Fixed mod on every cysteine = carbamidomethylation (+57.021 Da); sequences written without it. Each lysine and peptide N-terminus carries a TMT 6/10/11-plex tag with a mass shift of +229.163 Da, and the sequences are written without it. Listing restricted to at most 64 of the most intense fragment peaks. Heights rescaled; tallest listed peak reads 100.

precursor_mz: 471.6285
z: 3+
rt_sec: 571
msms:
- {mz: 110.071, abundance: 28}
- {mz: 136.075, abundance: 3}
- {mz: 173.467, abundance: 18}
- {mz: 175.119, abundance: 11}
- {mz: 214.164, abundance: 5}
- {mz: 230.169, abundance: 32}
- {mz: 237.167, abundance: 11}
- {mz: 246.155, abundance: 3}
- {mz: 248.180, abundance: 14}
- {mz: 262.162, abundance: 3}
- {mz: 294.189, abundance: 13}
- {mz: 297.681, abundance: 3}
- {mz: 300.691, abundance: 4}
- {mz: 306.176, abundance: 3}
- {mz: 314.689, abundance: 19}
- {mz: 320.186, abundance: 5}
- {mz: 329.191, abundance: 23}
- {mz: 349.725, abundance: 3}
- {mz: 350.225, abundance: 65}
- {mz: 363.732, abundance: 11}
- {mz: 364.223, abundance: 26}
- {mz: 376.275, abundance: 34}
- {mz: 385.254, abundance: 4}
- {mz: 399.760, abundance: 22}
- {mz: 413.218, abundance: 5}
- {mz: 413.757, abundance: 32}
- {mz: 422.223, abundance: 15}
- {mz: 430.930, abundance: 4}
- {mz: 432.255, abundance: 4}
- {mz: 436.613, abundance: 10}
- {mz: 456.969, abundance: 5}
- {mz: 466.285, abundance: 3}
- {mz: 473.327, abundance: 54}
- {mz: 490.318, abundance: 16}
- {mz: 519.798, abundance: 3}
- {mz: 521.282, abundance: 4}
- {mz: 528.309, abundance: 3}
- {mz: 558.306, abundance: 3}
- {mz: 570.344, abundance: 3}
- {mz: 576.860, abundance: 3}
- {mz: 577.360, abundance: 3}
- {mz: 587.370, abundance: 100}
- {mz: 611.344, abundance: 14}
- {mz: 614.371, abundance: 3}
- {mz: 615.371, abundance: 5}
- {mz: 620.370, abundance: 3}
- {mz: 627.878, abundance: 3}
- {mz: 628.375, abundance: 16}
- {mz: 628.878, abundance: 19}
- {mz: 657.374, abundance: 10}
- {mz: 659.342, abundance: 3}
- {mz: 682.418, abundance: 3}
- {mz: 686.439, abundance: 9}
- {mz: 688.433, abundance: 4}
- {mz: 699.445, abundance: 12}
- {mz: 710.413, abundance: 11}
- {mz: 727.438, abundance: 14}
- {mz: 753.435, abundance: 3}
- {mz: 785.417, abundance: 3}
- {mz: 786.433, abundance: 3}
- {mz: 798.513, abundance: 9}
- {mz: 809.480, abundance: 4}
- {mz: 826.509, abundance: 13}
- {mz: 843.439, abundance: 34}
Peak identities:
y1	376.28
y2	490.32
y3	587.37
y3(2+)	294.19
y4	686.44
b3	628.38
b3(2+)	314.69
b4	727.44
b4(2+)	364.22
b5	826.51
b5(2+)	413.76
y3-17	570.34
b3-17	611.34
b3-17(2+)	306.18
b4-17	710.41
b5-17	809.48
a4	699.45
a5	798.51
intact tag	230.17
Top hit: RQNVVPNK (prob. 99%)
PTMs: only the fixed ones
Monoisotopic mass: 1411.8665 Da
Precursor mass error: -2.0 ppm
Cleavages seen: 5 of 7
Organism: Chaetomium thermophilum
Measured neutral mass: 1411.864 Da
Order taken from the database: R1-N3

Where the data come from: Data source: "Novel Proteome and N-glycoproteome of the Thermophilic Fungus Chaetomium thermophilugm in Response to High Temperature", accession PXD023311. This sample is of Thermochaetoides thermophila origin. Sample conditions: strain: CGMCC 3.17990; material: mycelium; medium: CCM medium; time: 3 days growth; temperature: 30, 50 and 55 °C mixed in one TMT set; fraction: 7. The proteins had been digested by trypsin. The mass spectrometer used was Q Exactive Plus, with HCD as the fragmentation method.